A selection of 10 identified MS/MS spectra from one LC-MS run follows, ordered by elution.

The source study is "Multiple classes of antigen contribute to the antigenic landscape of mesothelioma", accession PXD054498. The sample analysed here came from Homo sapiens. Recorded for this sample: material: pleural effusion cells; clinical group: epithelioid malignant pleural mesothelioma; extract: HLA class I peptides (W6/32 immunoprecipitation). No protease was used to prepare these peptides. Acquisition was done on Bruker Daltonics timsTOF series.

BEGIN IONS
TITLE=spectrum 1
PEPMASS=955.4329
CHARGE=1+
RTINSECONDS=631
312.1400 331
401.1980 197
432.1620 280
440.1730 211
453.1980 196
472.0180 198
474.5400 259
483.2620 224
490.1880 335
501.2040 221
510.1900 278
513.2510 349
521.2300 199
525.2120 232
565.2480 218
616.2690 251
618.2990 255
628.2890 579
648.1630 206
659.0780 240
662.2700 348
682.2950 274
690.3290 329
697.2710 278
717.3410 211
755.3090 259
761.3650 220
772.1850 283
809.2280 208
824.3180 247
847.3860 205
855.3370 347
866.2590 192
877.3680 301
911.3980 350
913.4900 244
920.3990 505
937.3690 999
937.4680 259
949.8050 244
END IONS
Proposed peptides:
#1 ISESQTAGY (prob. 0.90)
Molecular formula: C40H62N10O17 | Precursor mass error: -4.0 ppm | Intensity explained: 13% | From protein: DnaJ homolog subfamily C member 13 (DNAJC13, O75165) | Protein's organism: Homo sapiens
Peaks accounted for: {"755.3090": "y7", "717.3410": "b7", "521.2300": "y5-H2O", "824.3180": "y8-H2O", "628.2890": "b6-H2O"}

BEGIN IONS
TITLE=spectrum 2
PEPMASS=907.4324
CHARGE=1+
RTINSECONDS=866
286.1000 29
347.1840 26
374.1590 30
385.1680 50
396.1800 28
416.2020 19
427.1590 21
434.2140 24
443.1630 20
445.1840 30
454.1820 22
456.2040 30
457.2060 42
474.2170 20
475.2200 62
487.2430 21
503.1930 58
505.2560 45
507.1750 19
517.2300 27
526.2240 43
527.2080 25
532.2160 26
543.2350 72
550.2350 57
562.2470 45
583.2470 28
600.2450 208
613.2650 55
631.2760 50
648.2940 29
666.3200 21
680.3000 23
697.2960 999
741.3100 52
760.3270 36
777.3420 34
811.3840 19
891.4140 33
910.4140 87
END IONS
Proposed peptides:
#1 SESVASSQL (prob. 0.90)
Molecular formula: C36H62N10O17 | Precursor mass error: -4.8 ppm | Intensity explained: 13% | From protein: AN1-type zinc finger protein 6 (ZFAND6, Q6FIF0) | Protein's organism: Homo sapiens
Peaks accounted for: {"347.1840": "y3", "434.2140": "y4", "505.2560": "y5", "474.2170": "b5", "648.2940": "b7", "416.2020": "y4-H2O", "487.2430": "y5-H2O", "385.1680": "b4-H2O", "456.2040": "b5-H2O", "543.2350": "b6-H2O"}

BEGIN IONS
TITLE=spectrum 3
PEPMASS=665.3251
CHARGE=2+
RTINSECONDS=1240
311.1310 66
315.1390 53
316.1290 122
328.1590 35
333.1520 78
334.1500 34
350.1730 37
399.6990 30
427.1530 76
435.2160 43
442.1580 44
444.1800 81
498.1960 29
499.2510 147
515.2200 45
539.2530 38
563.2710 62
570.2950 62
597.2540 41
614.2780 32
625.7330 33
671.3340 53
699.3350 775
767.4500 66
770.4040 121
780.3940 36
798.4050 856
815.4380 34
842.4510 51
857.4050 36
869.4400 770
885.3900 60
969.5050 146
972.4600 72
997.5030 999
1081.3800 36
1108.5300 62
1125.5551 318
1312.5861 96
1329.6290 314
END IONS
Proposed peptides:
#1 RQVDAEVAQQW (prob. 0.99)
Molecular formula: C57H88N18O19 | Precursor mass error: -8.8 ppm | Intensity explained: 87% | From protein: NF-kappa-B inhibitor-interacting Ras-like protein 1 (NKIRAS1, Q9NYS0) | Protein's organism: Homo sapiens
Peaks accounted for: {"333.1520": "y2", "499.2510": "b4", "570.2950": "b5", "699.3350": "b6", "350.1730": "b6²⁺", "798.4050": "b7", "399.6990": "b7²⁺", "869.4400": "b8", "435.2160": "b8²⁺", "997.5030": "b9", "1125.5551": "b10", "563.2710": "b10²⁺", "315.1390": "y2-H2O", "316.1290": "y2-NH3", "444.1800": "y3-NH3", "515.2200": "y4-NH3", "614.2780": "y5-NH3", "780.3940": "b7-H2O", "1108.5300": "b10-NH3", "671.3340": "a6", "770.4040": "a7", "969.5050": "a9", "1329.6290": "parent", "328.1590": "internal AQQ", "334.1500": "y2 13C"}

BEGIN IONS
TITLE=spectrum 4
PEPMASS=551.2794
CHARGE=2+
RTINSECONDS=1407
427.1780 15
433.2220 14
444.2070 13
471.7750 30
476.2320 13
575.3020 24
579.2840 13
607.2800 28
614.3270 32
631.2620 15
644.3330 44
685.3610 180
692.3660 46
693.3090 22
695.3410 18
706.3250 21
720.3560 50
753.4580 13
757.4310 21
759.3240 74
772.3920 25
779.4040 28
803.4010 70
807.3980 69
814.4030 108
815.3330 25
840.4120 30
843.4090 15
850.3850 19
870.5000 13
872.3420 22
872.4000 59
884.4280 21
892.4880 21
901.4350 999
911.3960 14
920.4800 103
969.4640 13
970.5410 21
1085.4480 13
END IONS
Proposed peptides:
#1 SISEARYLY (prob. 0.99)
Molecular formula: C50H76N12O16 | Precursor mass error: -5.4 ppm | Intensity explained: 67% | From protein: Glutamate--cysteine ligase catalytic subunit (GCLC, P48506) | Protein's organism: Homo sapiens
Peaks accounted for: {"614.3270": "y4", "685.3610": "y5", "814.4030": "y6", "901.4350": "y7", "644.3330": "b6", "807.3980": "b7", "920.4800": "b8", "779.4040": "a7", "892.4880": "a8"}

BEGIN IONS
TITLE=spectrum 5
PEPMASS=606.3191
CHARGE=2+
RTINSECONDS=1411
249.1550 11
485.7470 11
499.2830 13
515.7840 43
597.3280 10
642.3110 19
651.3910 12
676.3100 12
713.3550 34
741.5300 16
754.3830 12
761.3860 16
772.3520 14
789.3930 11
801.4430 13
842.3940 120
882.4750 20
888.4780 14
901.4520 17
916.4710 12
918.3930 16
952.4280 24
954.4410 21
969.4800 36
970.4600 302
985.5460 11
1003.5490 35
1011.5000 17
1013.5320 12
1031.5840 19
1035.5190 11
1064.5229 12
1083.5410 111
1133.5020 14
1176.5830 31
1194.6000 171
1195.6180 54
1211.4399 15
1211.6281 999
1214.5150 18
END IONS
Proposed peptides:
#1 KLQEDRFLY (prob. 0.99)
Molecular formula: C56H86N14O16 | Precursor mass error: -9.1 ppm | Intensity explained: 69% | From protein: Separin (ESPL1, Q14674) | Protein's organism: Homo sapiens
Peaks accounted for: {"713.3550": "y5", "842.3940": "y6", "970.4600": "y7", "1083.5410": "y8", "499.2830": "b4", "515.7840": "b8²⁺", "1013.5320": "b8-NH3", "1211.6281": "parent"}

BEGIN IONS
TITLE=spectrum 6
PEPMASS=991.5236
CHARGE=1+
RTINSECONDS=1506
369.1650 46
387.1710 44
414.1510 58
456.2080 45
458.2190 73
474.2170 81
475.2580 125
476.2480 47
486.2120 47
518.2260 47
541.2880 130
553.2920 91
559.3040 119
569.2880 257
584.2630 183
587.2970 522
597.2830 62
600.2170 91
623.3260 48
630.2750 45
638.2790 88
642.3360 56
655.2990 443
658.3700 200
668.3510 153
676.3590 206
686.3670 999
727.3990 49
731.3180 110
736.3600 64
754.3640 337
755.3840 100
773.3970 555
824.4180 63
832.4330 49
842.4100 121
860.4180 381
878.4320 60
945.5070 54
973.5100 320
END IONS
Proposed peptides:
#1 KEESIVSSL (prob. 0.99)
Molecular formula: C42H74N10O17 | Precursor mass error: -7.1 ppm | Intensity explained: 59% | From protein: ADP-ribosylation factor GTPase-activating protein 3 (ARFGAP3, Q9NP61) | Protein's organism: Homo sapiens
Peaks accounted for: {"474.2170": "b4", "587.2970": "b5", "686.3670": "b6", "773.3970": "b7", "860.4180": "b8", "456.2080": "b4-H2O", "569.2880": "b5-H2O", "668.3510": "b6-H2O", "755.3840": "b7-H2O", "842.4100": "b8-H2O", "559.3040": "a5", "658.3700": "a6", "832.4330": "a8", "973.5100": "parent-H2O"}
Further peaks fit a co-eluting peptide: NSDPGLAVGY/1 at m/z 992.46, with b6 584.2630, b7 655.2990, y7 676.3590, b8 754.3640

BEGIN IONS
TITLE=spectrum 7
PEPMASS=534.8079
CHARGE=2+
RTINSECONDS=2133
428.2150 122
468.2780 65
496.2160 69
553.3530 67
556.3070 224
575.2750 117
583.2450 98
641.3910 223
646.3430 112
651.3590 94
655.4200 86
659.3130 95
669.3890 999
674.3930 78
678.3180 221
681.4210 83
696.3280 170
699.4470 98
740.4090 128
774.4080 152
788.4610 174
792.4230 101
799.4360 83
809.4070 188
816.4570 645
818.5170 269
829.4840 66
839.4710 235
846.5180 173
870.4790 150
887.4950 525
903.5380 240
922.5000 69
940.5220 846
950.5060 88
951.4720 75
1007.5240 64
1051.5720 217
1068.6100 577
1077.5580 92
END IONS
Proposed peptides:
#1 KTVRITFGF (prob. 0.99)
Molecular formula: C51H81N13O12 | Precursor mass error: -10.8 ppm | Intensity explained: 33% | From protein: MORC family CW-type zinc finger protein 3 (MORC3, Q14149) | Protein's organism: Homo sapiens
Peaks accounted for: {"740.4090": "y6", "839.4710": "y7", "940.5220": "y8", "699.4470": "b6", "846.5180": "b7", "903.5380": "b8", "922.5000": "y8-H2O", "829.4840": "b7-NH3", "818.5170": "a7", "1068.6100": "parent"}

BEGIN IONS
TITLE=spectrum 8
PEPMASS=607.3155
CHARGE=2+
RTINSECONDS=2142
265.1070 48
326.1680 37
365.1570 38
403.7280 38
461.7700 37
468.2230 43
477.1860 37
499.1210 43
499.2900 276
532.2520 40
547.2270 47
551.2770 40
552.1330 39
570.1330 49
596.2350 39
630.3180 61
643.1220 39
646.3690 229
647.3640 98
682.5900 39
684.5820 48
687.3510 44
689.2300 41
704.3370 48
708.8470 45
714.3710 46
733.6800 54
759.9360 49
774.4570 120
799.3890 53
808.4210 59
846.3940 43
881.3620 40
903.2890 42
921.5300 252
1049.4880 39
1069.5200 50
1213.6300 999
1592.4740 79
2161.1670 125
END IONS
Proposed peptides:
#1 YEFKFPNRL (prob. 0.99)
Molecular formula: C59H84N14O14 | Precursor mass error: -10.5 ppm | Intensity explained: 55% | From protein: Galectin-1 (LGALS1, P09382) | Protein's organism: Homo sapiens
Peaks accounted for: {"499.2900": "y4", "646.3690": "y5", "774.4570": "y6", "921.5300": "y7", "1213.6300": "parent", "647.3640": "y5 13C"}

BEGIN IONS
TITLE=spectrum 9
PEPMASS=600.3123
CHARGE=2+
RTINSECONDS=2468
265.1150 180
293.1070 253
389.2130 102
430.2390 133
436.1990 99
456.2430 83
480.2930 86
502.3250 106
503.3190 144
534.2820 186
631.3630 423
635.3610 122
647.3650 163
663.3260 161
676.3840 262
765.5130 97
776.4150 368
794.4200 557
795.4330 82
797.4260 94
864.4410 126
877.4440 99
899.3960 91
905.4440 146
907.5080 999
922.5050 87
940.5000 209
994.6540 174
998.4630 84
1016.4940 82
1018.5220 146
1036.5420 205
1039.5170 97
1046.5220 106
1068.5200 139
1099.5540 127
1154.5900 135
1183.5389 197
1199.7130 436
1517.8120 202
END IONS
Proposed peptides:
#1 YELYEKLEL (prob. 0.99)
Molecular formula: C57H86N10O18 | Precursor mass error: -1.8 ppm | Intensity explained: 49% | From protein: Cyclin-dependent kinase 9 (CDK9, P50750) | Protein's organism: Homo sapiens
Peaks accounted for: {"502.3250": "y4", "631.3630": "y5", "794.4200": "y6", "907.5080": "y7", "1036.5420": "y8", "293.1070": "b2", "1068.5200": "b8", "776.4150": "y6-H2O", "389.2130": "y6-NH3²⁺", "1018.5220": "y8-H2O", "265.1150": "a2", "534.2820": "internal LYEK", "795.4330": "y6 13C"}

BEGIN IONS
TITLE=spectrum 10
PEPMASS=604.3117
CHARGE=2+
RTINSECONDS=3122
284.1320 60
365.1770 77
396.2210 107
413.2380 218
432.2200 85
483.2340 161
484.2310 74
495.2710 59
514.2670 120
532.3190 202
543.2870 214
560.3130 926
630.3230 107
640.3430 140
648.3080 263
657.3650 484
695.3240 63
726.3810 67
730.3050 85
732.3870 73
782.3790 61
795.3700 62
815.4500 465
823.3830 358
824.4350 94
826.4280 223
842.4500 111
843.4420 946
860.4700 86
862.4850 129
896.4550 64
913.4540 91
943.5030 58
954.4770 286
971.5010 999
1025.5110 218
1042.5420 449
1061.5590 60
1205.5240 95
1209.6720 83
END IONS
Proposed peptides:
#1 KLGNFPWQAF (prob. 0.99)
Molecular formula: C60H82N14O13 | Precursor mass error: -8.1 ppm | Intensity explained: 74% | From protein: Complement C1r subcomponent-like protein (C1RL, Q9NZP8) | Protein's organism: Homo sapiens
Peaks accounted for: {"365.1770": "y3", "648.3080": "y5", "795.3700": "y6", "560.3130": "b5", "657.3650": "b6", "843.4420": "b7", "971.5010": "b8", "1042.5420": "b9", "396.2210": "b4-NH3", "543.2870": "b5-NH3", "640.3430": "b6-NH3", "954.4770": "b8-NH3", "1025.5110": "b9-NH3", "532.3190": "a5", "815.4500": "a7", "943.5030": "a8", "284.1320": "internal PW", "432.2200": "internal LGNF", "483.2340": "internal PWQA", "484.2310": "internal PWQA 13C"}